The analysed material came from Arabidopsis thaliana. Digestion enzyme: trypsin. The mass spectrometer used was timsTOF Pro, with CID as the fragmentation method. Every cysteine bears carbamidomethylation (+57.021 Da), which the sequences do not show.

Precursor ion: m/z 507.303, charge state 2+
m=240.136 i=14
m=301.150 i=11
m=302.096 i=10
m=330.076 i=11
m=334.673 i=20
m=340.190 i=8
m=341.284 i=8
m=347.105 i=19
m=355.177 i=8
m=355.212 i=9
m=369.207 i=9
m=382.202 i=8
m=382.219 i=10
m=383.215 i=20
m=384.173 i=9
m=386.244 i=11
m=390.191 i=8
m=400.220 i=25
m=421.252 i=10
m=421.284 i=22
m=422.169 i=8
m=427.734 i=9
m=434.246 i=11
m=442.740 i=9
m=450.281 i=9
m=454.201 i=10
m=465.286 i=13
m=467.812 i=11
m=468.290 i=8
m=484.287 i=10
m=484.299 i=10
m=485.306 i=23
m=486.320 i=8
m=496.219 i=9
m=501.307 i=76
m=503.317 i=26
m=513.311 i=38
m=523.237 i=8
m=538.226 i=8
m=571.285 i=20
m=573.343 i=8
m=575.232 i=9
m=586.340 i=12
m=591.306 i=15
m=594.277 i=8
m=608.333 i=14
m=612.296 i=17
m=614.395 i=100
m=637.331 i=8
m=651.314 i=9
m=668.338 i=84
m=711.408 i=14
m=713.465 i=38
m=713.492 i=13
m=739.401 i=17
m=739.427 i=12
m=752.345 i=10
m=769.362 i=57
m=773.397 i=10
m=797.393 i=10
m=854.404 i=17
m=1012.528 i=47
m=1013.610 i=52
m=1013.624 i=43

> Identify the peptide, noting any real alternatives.
GDKVIPEKK
Match confidence: very strong

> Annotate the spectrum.
614.40: y5, 501.31: y4, 1013.61: parent, 713.47: y6, 513.31: b5, 400.22: b4, 421.28: y7++, 739.40: b7, 711.41: a7, 386.24: y3-H2O, 301.15: b3, 434.25: b8++, 484.29: y4-NH3, 382.20: b4-H2O, 340.19: int. IPE

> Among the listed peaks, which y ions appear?
y4, y5, y6 and y7.

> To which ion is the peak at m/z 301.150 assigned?
The peak at m/z 301.150 comes from b3, that is, the first 3 residues (GDK), charge 1+.